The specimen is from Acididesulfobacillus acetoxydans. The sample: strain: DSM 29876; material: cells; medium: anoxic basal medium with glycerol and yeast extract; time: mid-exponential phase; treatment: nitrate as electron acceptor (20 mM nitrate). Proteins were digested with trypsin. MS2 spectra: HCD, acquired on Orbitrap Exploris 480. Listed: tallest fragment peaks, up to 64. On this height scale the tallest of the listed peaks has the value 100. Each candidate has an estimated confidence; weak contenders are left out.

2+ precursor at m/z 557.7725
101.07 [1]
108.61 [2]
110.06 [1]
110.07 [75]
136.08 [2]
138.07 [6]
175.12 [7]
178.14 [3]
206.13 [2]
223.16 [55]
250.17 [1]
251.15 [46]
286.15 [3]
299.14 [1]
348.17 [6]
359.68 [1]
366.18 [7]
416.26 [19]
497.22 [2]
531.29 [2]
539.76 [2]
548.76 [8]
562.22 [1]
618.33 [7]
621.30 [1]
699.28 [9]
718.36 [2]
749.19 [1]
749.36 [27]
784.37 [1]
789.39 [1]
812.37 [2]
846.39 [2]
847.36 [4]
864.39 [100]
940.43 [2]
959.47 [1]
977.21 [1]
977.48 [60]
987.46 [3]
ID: HLDMSDLQR (prob. 0.99)
Modifications: none; Elemental formula: C45H75N15O16S; Mass error: +6.1 ppm; Bonds covered: 8 of 8; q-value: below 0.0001; Species: Acididesulfobacillus acetoxydans; Precursor neutral mass: 1113.530 Da; Residues the ladder does not order: none
Peak assignments:
864.39 → y7
110.07 → H immonium
977.48 → y8
223.16 → a2
251.15 → b2
749.36 → y6
416.26 → y3
699.28 → b6
548.76 → prec-H2O++
175.12 → y1
618.33 → y5
366.18 → b3
348.17 → b3-H2O
847.36 → y7-NH3
286.15 → y2-NH3
497.22 → b4
812.37 → b7
846.39 → y7-H2O
531.29 → y4
940.43 → b8
959.47 → y8-H2O
101.07 → Q immonium
784.37 → a7